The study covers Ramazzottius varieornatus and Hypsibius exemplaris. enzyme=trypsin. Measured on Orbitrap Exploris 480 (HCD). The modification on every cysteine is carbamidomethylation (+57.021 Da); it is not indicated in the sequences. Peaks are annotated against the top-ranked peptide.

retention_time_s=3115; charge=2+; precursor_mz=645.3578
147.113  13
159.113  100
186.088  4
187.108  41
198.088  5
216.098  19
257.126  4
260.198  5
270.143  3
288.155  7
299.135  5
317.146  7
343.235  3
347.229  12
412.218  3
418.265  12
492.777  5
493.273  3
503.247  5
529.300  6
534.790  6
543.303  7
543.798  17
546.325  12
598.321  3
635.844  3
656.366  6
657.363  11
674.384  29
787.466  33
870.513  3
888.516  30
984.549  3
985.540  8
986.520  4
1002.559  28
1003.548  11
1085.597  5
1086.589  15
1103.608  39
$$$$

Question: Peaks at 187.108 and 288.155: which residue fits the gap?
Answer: The spacing of 101.047 matches threonine (T), whose residue mass is 101.048.

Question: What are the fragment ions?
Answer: 159.11: a2, 187.11: b2, 1103.61: y10, 787.47: y7, 888.52: y8, 674.38: y6, 1002.56: y9, 216.10: internal-TN, 543.80: y10-NH3 2+, 1086.59: y10-NH3, 147.11: y1, 347.23: y3, 418.27: y4, 546.33: y5, 657.36: y6-NH3, 985.54: y9-NH3, 288.16: b3, 317.15: internal-TNT, 543.30: y10-H2O 2+, 529.30: y5-NH3, 1085.60: y10-H2O, 299.14: internal-TNT-H2O, 492.78: y9-H2O 2+, 260.20: y2, 503.25: b5, 198.09: internal-TN-H2O, 257.13: internal-QQ, 984.55: y9-H2O, 270.14: b3-H2O, 870.51: y8-H2O, 598.32: b6-H2O, 493.27: y9-NH3 2+

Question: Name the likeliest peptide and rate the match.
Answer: SVTNTLQQASLK
Certainty: 99%
Lower-ranked matches: -